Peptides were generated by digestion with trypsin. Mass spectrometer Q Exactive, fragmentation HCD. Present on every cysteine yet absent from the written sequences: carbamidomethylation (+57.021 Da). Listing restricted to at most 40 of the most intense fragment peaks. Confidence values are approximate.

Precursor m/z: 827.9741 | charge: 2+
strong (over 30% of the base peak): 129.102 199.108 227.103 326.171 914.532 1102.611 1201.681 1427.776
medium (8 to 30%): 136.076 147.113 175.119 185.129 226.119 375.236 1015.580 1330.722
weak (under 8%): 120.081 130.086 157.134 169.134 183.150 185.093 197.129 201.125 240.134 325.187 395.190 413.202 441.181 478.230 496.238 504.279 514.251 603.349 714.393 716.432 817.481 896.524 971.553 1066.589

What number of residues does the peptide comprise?
The peptide has 15 residues.

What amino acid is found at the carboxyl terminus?
Residue: arginine (R).

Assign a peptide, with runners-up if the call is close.
KVPQ(deam)VSTPTLVEISR (firm, 99%)

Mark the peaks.
  175.12 y1
  375.24 y3
  504.28 y4
  603.35 y5
  716.43 y6
  817.48 y7
  914.53 y8
  1015.58 y9
  1102.61 y10
  1201.68 y11
  1330.72 y12
  1427.78 y13
  714.39 y13++
  896.52 y8-H2O
  169.13 int VP-CO
  197.13 int VP
  199.11 int TP
  201.13 int IS
  227.10 int PQ(deam)
  326.17 int VPQ(deam)
  413.20 int PQ(deam)VS
  514.25 int PQ(deam)VST

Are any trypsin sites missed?
Yes, 1: after K1.